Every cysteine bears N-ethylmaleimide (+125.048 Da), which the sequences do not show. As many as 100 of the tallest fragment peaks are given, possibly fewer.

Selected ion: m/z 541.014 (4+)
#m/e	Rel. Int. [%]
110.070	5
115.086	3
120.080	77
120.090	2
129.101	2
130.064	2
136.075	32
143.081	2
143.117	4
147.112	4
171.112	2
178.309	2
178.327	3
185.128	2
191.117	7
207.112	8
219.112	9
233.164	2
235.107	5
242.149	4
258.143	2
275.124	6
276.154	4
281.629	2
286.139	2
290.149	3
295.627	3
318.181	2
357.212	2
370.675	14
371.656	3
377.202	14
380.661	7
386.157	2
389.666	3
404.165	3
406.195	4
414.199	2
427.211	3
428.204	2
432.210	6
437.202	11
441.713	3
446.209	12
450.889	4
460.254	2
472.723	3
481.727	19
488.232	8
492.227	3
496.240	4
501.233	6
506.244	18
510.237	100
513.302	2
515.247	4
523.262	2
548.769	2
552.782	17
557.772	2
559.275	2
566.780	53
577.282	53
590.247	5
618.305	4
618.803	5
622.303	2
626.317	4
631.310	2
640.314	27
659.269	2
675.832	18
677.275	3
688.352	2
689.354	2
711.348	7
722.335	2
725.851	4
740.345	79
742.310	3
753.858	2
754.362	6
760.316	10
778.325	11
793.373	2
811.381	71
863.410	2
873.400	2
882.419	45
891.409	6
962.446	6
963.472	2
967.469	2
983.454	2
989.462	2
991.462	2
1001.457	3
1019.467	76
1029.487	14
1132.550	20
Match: HHEWSTLAGIFAAYAETEK
Posterior probability: 0.99
Alternatives: nothing close
Molecular formula: C99H141N25O30; Share of listed intensity explained: 90%; Bonds covered: 17 of 18; Measured neutral mass: 2160.027 Da
Assigned peaks: 147.112 = y1 | 276.154 = y2 | 377.202 = y3 | 506.244 = y4 | 577.282 = y5 | 740.345 = y6 | 370.675 = y6++ | 811.381 = y7 | 406.195 = y7++ | 882.419 = y8 | 441.713 = y8++ | 1029.487 = y9 | 515.247 = y9++ | 275.124 = b2 | 404.165 = b3 | 590.247 = b4 | 295.627 = b4++ | 677.275 = b5 | 778.325 = b6 | 389.666 = b6++ | 891.409 = b7 | 446.209 = b7++ | 962.446 = b8 | 481.727 = b8++ | 1019.467 = b9 | 510.237 = b9++ | 1132.550 = b10 | 566.780 = b10++ | 640.314 = b11++ | 427.211 = b11+++ | 675.832 = b12++ | 450.889 = b12+++ | 711.348 = b13++ | 129.101 = y1-H2O | 258.143 = y2-H2O | 488.232 = y4-H2O | 559.275 = y5-H2O | 722.335 = y6-H2O | 793.373 = y7-H2O | 386.157 = b3-H2O | 659.269 = b5-H2O | 760.316 = b6-H2O | 380.661 = b6-H2O++ | 873.400 = b7-H2O | 437.202 = b7-H2O++ | 472.723 = b8-H2O++ | 1001.457 = b9-H2O | 501.233 = b9-H2O++ | 557.772 = b10-H2O++ | 631.310 = b11-H2O++ | 863.410 = a7 | 115.086 = internal AA-CO | 143.081 = internal AA | 143.117 = internal GI-CO | 171.112 = internal GI | 185.128 = internal LA | 191.117 = internal FA-CO | 207.112 = internal AY-CO | 219.112 = internal FA | 235.107 = internal AY | 242.149 = internal LAG | 290.149 = internal FAA | 318.181 = internal GIF | 110.070 = immonium H | 120.080 = immonium F | 136.075 = immonium Y

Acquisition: Species in the dataset: Yarrowia lipolytica and Rhodotorula toruloides. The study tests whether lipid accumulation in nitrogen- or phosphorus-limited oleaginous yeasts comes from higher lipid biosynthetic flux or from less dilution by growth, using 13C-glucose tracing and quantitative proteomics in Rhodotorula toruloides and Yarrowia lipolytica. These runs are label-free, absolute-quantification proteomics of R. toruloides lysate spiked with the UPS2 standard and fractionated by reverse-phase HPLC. Sample details: strain: IFO0880; material: cells; method: label-free data-dependent acquisition, Orbitrap Fusion Lumos. Digest: trypsin. Dissociation method: HCD.